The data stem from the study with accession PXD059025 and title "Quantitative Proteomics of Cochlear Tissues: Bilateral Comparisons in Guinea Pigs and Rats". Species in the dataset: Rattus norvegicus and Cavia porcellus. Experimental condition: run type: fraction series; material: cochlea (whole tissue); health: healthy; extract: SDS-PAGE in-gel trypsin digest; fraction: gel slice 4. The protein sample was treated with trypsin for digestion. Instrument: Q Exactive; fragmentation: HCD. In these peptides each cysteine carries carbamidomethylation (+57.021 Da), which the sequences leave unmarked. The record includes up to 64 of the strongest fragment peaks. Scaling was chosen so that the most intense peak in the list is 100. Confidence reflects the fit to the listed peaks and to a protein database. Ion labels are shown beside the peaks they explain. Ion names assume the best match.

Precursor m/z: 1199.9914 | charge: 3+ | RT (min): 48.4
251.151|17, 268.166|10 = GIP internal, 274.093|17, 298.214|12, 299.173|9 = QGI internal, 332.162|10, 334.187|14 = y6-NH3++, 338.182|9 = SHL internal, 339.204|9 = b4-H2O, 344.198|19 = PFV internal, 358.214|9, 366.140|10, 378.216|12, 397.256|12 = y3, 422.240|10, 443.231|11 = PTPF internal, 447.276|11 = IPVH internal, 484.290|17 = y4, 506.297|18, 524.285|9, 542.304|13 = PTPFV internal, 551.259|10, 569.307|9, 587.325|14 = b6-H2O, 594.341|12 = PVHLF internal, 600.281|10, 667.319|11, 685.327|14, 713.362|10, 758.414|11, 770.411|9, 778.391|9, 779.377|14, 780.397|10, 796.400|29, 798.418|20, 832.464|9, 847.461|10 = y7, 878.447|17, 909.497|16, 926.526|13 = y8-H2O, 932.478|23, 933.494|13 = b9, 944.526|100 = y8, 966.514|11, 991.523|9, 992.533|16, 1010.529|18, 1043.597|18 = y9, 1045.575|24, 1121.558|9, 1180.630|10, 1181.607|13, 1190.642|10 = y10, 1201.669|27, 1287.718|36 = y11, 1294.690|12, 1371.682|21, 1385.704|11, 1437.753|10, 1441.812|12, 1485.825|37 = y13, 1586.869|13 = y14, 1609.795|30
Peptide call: LAATTFISQGIPVHLFSDITPTPFVPYTVSHLK, strong, 90%
Explained intensity: 41%
Bond coverage: 10 of 32
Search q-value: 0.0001
Protein match: Phosphoglucomutase 2 (PGM2, H0VP49)
Location: 125-157
Protein's organism: Cavia porcellus
Observed mass: 3596.952 Da